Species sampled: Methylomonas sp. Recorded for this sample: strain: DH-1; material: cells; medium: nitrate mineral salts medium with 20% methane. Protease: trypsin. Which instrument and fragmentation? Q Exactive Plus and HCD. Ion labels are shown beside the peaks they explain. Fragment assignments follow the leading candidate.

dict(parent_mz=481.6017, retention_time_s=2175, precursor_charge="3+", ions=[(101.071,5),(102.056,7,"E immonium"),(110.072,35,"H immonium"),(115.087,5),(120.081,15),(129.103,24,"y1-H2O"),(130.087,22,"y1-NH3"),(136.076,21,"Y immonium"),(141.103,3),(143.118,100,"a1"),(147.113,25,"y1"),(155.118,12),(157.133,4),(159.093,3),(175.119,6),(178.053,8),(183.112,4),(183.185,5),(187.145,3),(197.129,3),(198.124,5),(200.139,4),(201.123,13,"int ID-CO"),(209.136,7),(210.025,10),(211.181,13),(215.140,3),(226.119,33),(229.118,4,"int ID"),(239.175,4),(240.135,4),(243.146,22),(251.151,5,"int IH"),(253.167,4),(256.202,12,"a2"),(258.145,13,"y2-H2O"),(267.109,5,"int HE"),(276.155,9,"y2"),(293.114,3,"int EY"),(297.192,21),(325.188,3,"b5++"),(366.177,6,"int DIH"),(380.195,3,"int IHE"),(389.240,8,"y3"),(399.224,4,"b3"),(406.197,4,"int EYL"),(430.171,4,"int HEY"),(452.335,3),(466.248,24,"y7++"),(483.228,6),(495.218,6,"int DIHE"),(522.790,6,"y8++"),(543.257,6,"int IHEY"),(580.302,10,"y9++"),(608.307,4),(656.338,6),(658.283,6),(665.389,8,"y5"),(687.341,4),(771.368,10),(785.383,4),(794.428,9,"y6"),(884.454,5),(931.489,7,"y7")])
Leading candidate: [Carbamidomethyl]-LIDIHEYLLEK
Assignment confidence: weak, 60%
Lower-ranked matches: [Carbamidomethyl]-LLDIHEYLLEK (very weak, 10%)
Measured neutral mass: 1441.783 Da